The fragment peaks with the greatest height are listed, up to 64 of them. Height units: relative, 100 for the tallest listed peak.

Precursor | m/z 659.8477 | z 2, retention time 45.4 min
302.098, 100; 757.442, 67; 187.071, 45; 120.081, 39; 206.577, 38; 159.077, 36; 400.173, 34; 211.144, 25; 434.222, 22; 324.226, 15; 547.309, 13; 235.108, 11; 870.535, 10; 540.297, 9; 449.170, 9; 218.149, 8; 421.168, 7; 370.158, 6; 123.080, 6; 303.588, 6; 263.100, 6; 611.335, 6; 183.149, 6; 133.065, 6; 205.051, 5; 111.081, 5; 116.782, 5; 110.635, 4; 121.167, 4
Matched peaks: 218.149 y2, 434.222 y4, 547.309 y5, 757.442 y7, 870.535 y8, 187.071 b2, 302.098 b3, 449.170 b4, 159.077 a2, 421.168 a4, 183.149 internal LP-CO, 211.144 internal LP, 235.108 internal DF-CO, 263.100 internal DF, 324.226 internal LPI, 611.335 internal PIISEA, 120.081 imm(F)
Interpretation: DADFLPIISEAK
Probability: 99%
Other possibilities: none found
Modifications: none; Calculated mass: 1317.6816 Da; Error: -0.6 ppm; Matched intensity: 77%; Bonds covered: 7 of 11; Precursor neutral mass: 1317.681 Da

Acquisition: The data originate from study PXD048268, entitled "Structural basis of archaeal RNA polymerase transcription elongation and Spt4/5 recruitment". The sample was taken from Pyrococcus furiosus. Sample details: strain: HisOnly; material: His-tag affinity eluate from cell lysate; genotype: plasmid expressing 6xHis-tag only; treatment: pulldown bait: His-tag only (control); time: 12 hours growth; medium: half-strength SME with yeast extract, peptone, pyruvate; setting: 95 °C, anaerobic. Digestion protease: trypsin. These spectra were measured on Q Exactive HF.